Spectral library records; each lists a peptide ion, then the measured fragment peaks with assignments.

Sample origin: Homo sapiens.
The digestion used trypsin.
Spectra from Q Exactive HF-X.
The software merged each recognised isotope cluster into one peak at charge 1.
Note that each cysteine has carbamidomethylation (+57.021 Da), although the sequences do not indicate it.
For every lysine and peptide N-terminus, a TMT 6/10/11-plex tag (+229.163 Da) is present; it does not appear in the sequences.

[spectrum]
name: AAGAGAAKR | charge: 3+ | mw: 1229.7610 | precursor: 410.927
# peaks
105.03;2
110.07;2
112.05;2
112.09;6 "imm R-17"
115.09;4
116.07;2
132.07;1
136.06;2
143.08;2
157.11;2 "y1-18"
158.09;5 "y1-17"
175.12;24 "y1"
176.16;2
188.16;3
200.10;2 "AGA internal"
211.19;2
230.17;30 "intact tag"
232.14;4
255.15;2
273.21;3 "a1"
301.21;7 "b1"
316.89;2
327.08;4
340.82;3
351.72;1
356.23;2
365.05;3
369.13;1
372.25;3 "b2"
376.28;1
388.24;2
392.82;3
429.27;14 "b3"
429.30;2
445.28;3
466.80;3
472.31;3 "a4"
500.30;5 "b4"
514.84;3
515.35;5 "y2-17"
528.83;1 "b8(2+)"
543.38;2
552.32;1
557.33;16 "b5"
586.39;5 "y3-17"
600.37;1 "a6"
628.36;7 "b6"
657.43;1 "y4-17"
699.40;1 "b7"
714.45;3 "y5-17"
716.43;3
731.48;2 "y5"
773.44;3
844.48;2
859.53;2 "y7"
914.51;4
916.52;11
918.52;6
930.57;11 "y8"
960.59;2
1001.61;11
1055.61;9
1073.64;93
1230.77;100 "precursor"
Confidence: confident

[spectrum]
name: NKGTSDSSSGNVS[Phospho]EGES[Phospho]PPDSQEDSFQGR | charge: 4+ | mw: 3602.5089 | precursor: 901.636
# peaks
101.07;13 "imm Q"
102.05;8 "imm E"
110.07;46
112.09;11 "imm R-17"
120.08;12 "imm F"
136.08;52
138.05;13
139.09;16
158.09;17 "y1-17"
167.08;19
175.12;41 "y1"
175.16;12
176.16;17
188.16;14
230.17;100 "intact tag"
232.14;12 "y2"
250.12;29
252.11;9
289.21;18
317.20;23
473.26;8
515.27;23
547.26;33
579.26;12
594.30;31 "y5"
602.30;24
634.29;53
666.30;19
709.33;10 "y6"
737.37;9
753.34;9
765.36;29
771.35;21
829.36;22
833.33;8
878.45;14
885.39;18
942.45;9
992.49;12
1000.42;10
1053.46;20 "y9"
1061.60;47 "b6"
1148.63;10 "b7"
1168.48;9 "y10"
1188.48;13
1235.66;14 "b8"
1265.54;31 "y11"
1322.70;9 "b9"
1362.59;16 "y12"
1379.72;21 "b10"
1396.74;9
1465.77;10 "a11"
1475.74;8 "b11-18"
1493.76;38 "b11"
1529.66;11
1547.67;15
1565.69;9
1674.80;12
1686.79;32
1704.80;55
1722.81;44
1745.87;21
1762.90;13
1790.89;9 "b14-98"
Confidence: confident

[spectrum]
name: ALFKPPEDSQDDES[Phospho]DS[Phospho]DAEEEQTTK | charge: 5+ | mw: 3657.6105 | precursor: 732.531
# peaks
101.07;8 "imm Q"
102.06;17 "imm E"
110.07;3
120.08;6 "imm F"
136.06;4
136.08;3
155.08;3
163.05;6
167.08;3
175.12;3
176.16;3
185.09;3
201.09;4 "AE internal"
213.09;4
230.17;28 "intact tag"
231.10;3 "EE-28 internal"
240.10;6 "EQ-18 internal"
241.08;11 "EE-18 internal"
258.11;3 "EQ internal"
259.09;8 "EE internal"
301.05;7
301.21;5 "b1"
369.10;3
372.98;12
376.28;38 "y1"
414.29;6 "b2"
433.30;3
439.18;6 "PPED internal"
459.31;4 "y2-18"
477.32;41 "y2"
480.14;3
532.37;4
542.35;7
557.35;3
561.36;5 "b3"
578.37;33 "y3"
582.34;7
612.39;5
628.39;5
688.42;8 "y4-18"
689.40;7 "y4-17"
706.43;7 "y4"
884.33;3
890.62;12 "a4"
918.62;100 "b4"
1241.77;25 "b7"
1356.79;44 "b8"
1425.81;4 "b9-18"
1443.83;12 "b9"
1543.89;5 "a10"
1571.89;15 "b10"
1588.04;6
1686.91;25 "b11"
1784.92;9 "b12-17"
1801.94;32 "b12"
1905.21;5
1930.98;5 "b13"
2111.33;5
2178.36;20
2196.40;26
2281.06;12
2299.08;19
2352.10;6
2370.12;4
Confidence: confident